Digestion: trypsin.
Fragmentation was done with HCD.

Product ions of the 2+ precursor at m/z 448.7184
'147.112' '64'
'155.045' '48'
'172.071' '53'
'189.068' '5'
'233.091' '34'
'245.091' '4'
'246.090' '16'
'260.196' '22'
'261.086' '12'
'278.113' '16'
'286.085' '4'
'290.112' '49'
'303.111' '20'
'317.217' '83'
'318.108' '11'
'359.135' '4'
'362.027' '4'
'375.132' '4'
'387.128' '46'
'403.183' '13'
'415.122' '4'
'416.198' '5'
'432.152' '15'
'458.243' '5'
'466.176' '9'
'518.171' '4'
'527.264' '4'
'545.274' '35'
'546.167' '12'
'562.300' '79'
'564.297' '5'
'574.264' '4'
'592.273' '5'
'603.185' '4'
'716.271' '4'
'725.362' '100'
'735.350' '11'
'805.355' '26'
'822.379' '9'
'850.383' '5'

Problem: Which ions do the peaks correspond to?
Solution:
* 147.11 = y1 +K
* 260.20 = y2 +L
* 317.22 = y3 +G
* 562.30 = y5 +NM
* 725.36 = y6 +Y
* 172.07 = b2 +GN
* 545.27 = y5-NH3
* 822.38 = y7-NH3
* 155.05 = b2-NH3
* 318.11 = b3-NH3
* 432.15 = b4-NH3
* 189.07 = int MG
* 246.09 = int NM
* 278.11 = int NY
* 303.11 = int NMG
* 416.20 = int NMGL
* 466.18 = int YNMG

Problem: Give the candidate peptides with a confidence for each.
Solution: GNYNMGLK (prob. 99%)

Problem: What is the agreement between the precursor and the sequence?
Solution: From the calculated m/z, 448.7184, an error of +0.1 ppm follows.

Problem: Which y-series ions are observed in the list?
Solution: y1, y2, y3, y5 and y6.